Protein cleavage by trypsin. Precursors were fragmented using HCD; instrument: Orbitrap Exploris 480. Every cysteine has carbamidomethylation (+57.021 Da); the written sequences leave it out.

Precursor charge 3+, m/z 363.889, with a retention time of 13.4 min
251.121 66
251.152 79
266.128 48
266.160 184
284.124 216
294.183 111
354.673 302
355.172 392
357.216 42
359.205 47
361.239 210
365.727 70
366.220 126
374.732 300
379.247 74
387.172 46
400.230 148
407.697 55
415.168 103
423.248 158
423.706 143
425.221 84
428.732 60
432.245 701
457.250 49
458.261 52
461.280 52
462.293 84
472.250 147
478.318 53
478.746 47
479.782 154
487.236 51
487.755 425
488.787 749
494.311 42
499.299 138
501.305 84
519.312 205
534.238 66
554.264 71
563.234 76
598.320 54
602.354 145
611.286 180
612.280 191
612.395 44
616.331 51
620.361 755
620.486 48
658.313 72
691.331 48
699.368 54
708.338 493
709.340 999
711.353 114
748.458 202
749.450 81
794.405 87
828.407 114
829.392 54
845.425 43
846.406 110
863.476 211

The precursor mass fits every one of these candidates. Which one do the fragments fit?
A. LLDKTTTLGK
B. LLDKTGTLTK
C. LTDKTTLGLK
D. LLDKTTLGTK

The answer is B, LLDKTGTLTK. Number of matched b and y ions: 7 for A, 9 for B, 2 for C and 7 for D.

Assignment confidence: secure
Matched peaks: 361.239 is y3; 462.293 is y4; 519.312 is y5; 620.361 is y6; 748.458 is y7; 374.732 is y7^2+; 863.476 is y8; 432.245 is y8^2+; 488.787 is y9^2+; 501.305 is y5-18; 251.152 is y5-18^2+; 602.354 is y6-18; 365.727 is y7-18^2+; 366.220 is y7-17^2+; 479.782 is y9-18^2+; 357.216 is LDK internal; 458.261 is LDKT internal
Probable co-eluting peptide: IKHPGEMFK (3+), giving 294.183 is y2; 379.247 is b3; 425.221 is y3; 554.264 is y4; 611.286 is y5; 708.338 is y6